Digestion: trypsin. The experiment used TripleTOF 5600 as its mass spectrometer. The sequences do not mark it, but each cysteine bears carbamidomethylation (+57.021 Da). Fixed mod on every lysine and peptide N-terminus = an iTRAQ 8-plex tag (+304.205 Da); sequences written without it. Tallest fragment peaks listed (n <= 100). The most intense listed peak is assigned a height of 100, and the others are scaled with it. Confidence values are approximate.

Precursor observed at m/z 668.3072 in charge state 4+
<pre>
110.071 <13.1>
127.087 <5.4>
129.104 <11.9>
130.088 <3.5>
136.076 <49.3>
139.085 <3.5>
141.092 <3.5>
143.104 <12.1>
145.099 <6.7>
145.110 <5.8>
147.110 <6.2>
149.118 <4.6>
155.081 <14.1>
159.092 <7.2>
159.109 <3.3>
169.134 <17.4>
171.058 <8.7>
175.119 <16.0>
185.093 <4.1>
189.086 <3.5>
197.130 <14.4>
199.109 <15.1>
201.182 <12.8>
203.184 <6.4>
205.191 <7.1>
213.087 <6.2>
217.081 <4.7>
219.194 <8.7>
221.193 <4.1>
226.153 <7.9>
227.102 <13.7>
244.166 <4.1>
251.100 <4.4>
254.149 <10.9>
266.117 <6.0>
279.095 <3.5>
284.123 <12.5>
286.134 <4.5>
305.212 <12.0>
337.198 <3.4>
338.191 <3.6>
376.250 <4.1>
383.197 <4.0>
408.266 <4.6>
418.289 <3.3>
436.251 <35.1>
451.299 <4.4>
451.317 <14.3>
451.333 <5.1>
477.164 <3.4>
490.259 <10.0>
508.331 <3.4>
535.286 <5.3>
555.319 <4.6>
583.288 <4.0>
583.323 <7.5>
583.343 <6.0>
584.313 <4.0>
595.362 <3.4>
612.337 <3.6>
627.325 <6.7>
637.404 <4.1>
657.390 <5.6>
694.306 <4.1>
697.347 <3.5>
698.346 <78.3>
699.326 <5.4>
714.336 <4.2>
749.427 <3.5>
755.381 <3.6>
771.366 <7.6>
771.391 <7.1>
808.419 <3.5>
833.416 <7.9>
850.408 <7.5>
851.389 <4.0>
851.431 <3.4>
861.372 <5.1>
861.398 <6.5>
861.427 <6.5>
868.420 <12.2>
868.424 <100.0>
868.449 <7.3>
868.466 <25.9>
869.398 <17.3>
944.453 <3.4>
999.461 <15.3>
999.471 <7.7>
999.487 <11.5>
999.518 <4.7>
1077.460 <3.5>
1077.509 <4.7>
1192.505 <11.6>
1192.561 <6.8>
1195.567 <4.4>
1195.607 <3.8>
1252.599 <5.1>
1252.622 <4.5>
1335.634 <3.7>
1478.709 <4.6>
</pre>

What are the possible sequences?
MFDYTDDPEGPVMPGSHSVER (99%)

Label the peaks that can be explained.
110.07 = Imm-H | 127.09 = internal GP-CO | 136.08 = Imm-Y | 155.08 = internal GP | 175.12 = y1 | 185.09 = internal DP-CO | 189.09 = internal TD-CO | 199.11 = internal PE-CO | 213.09 = internal DP | 217.08 = internal TD | 227.10 = internal PE | 251.10 = internal DY-CO | 254.15 = internal GPV | 279.10 = internal DY | 284.12 = internal PEG | 305.21 = tag ion | 408.27 = a1 | 436.25 = b1 | 490.26 = y4 | 555.32 = a2 | 583.32 = b2 | 627.33 = y5 | 698.35 = b3 | 771.37 = y7 | 833.42 = a4 | 850.41 = y8-H2O | 851.39 = y8-NH3 | 861.40 = b4 | 868.42 = y8 | 944.45 = b5-H2O | 999.47 = y9 | 1192.51 = b7 | 1195.61 = y11 | 1252.60 = y12 | 1478.71 = y14

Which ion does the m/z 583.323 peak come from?
The m/z 583.323 peak is b2, meaning the first 2 residues (MF), charge 1+.

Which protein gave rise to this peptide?
MIF4G domain-containing protein (NCBP1, A0ABI7WSG4), residues 312 to 332.